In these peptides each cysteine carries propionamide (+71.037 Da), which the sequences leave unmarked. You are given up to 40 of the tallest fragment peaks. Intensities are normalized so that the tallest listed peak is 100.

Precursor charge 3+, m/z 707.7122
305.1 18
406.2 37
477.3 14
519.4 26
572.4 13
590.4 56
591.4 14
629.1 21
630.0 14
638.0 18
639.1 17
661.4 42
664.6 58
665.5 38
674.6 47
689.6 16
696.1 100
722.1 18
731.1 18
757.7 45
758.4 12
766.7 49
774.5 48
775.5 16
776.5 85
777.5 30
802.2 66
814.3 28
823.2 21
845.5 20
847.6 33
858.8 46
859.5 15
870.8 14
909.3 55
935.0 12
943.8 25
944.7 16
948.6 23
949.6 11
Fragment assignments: y3 = 305.1, y4 = 406.2, b4 = 477.3, y5 = 519.4, y6-H2O or b5-H2O = 572.4, y6 or b5 = 590.4, b12-H2O++ = 629.1, b12++ = 638.0, b6 = 661.4, b13-H2O++ = 664.6, y13++ = 674.6, y14-H2O++ = 722.1, y14++ = 731.1, y7-H2O = 758.4, y15++ or b14++ = 766.7, b7 = 774.5, b7 isotope = 775.5, y7 = 776.5, y7 isotope = 777.5, b15++ = 802.2, y16++ = 823.2, b8 = 845.5, y8 = 847.6, b16++ = 858.8, b17++ = 909.3, y18-H2O++ = 935.0, y9 = 948.6, y9 isotope = 949.6
Putative peptide: FSELLALAQEATAWALTSAK (almost certain)
Calculated monoisotopic mass: 2120.1154 Da | Error: -0.3 ppm | Intensity explained: 73% | Order not shown by the fragments: F1-L4, L5-A6, Q9-A11, W14-A15, S18-K20

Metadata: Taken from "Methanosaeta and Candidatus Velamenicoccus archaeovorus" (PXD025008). Sample details: run type: fraction series; organism: Methanosaeta and Candidatus Velamenicoccus archaeovorus (enrichment culture); material: cells; medium: methanogenic medium with limonene as carbon source; extract: 10 000 S pellet (10kS cells); fraction: gel slice 10. The digestion used trypsin. MS2 spectra: CID, acquired on LTQ Orbitrap Velos. Fragment tolerance: 0.5 m/z.